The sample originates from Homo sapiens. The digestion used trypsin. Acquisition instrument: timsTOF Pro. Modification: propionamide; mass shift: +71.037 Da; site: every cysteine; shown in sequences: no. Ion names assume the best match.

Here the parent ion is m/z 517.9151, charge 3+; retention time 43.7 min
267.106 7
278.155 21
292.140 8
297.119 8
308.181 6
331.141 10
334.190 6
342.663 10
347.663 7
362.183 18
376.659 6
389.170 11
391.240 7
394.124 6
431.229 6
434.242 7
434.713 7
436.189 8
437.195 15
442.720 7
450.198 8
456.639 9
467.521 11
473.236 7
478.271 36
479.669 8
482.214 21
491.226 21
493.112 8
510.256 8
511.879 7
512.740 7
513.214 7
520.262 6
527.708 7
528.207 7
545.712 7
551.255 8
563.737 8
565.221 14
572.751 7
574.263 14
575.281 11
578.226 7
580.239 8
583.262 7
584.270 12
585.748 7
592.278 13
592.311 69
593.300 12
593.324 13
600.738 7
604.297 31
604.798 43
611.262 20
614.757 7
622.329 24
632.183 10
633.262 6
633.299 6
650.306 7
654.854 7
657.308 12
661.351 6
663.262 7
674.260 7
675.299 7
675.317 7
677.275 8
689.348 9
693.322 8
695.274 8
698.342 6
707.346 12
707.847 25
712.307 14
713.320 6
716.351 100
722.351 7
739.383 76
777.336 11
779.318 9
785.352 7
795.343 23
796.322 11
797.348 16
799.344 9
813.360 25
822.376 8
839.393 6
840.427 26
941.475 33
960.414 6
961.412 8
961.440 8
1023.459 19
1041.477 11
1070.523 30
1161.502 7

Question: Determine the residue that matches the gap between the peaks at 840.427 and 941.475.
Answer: The difference is 101.048, which corresponds to threonine (T), residue mass 101.048.

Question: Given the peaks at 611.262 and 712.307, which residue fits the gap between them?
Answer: They sit 101.045 apart, and that matches threonine (T) (residue mass 101.048).

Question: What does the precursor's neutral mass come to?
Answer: 1550.723 Da, calculated as (m/z − 1.00728) × 3.

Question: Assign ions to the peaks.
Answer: 278.155 [y2] | 391.240 [y3] | 450.198 [int TFNS] | 478.271 [y4] | 482.214 [b4] | 572.751 [b10-NH3²⁺] | 575.281 [y5-NH3] | 592.311 [y5] | 604.297 [y10²⁺] | 604.798 [y10²⁺ 13C] | 611.262 [b5] | 689.348 [y12²⁺] | 712.307 [b6] | 722.351 [y6-NH3] | 739.383 [y6] | 795.343 [b7-H2O] | 813.360 [b7] | 840.427 [y7] | 941.475 [y8] | 960.414 [b8] | 1070.523 [y9] | 1161.502 [b10]

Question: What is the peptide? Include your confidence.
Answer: CGIHETTFNSIMK - 0.99

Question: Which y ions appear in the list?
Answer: y2, y3, y4, y5, y6, y7, y8, y9, y10 and y12.

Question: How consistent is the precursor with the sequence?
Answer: The computed m/z is 517.9147; the error is therefore +0.9 ppm.

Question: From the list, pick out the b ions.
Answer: b4, b5, b6, b7, b8 and b10.

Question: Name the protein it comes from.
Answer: Actin, cytoplasmic 2 (ACTG1, P63261), residues 272 to 284 (not unique: other genes encoding it, 5).